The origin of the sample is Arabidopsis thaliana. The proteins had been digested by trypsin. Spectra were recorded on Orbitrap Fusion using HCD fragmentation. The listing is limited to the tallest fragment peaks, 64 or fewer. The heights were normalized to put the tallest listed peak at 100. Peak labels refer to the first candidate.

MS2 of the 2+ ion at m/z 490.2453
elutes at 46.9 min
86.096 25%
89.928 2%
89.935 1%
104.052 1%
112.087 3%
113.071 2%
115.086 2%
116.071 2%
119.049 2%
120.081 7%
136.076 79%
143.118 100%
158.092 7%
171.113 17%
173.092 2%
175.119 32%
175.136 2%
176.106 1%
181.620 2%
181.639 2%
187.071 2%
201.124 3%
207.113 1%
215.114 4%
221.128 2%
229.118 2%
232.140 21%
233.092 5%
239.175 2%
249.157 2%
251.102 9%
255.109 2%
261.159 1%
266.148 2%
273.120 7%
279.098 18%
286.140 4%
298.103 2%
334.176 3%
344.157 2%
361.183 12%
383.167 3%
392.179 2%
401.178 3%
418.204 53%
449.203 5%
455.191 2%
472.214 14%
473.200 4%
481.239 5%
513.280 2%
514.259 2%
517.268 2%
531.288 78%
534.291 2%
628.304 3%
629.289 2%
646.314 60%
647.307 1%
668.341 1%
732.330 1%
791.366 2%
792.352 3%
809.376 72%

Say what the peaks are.
ion	m/z
y1 +R	175.119
y2 +G	232.140
y3 +E	361.183
y4 +G	418.204
y5 +L	531.288
y5++	266.148
y6 +D	646.314
y7 +Y	809.376
b2 +GI	171.113
b3 +Y	334.176
b4 +D	449.203
y1-NH3	158.092
y2-NH3	215.114
y3-NH3	344.157
y4-NH3	401.178
y5-H2O	513.280
y5-NH3	514.259
y6-H2O	628.304
y6-NH3	629.289
y7-H2O	791.366
y7-NH3	792.352
a2	143.118
precursor-H2O++	481.239
GE internal	187.071
DL-CO internal	201.124
DL internal	229.118
YD-CO internal	251.102
YD internal	279.098
DLG internal	286.140
IYD internal	392.179
imm L/I	86.096
imm R-NH3	112.087
imm Y	136.076

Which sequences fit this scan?
GIYDLGEGR
Chance of being right: 0.99

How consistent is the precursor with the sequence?
The m/z calculates to 490.2458, so the error is -1.0 ppm.

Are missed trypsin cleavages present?
No.

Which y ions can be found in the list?
y1, y2, y3, y4, y5, y6 and y7.

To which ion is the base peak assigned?
Peak m/z 143.118 -> a2: the first 2 residues (GI), charge 1+, minus CO.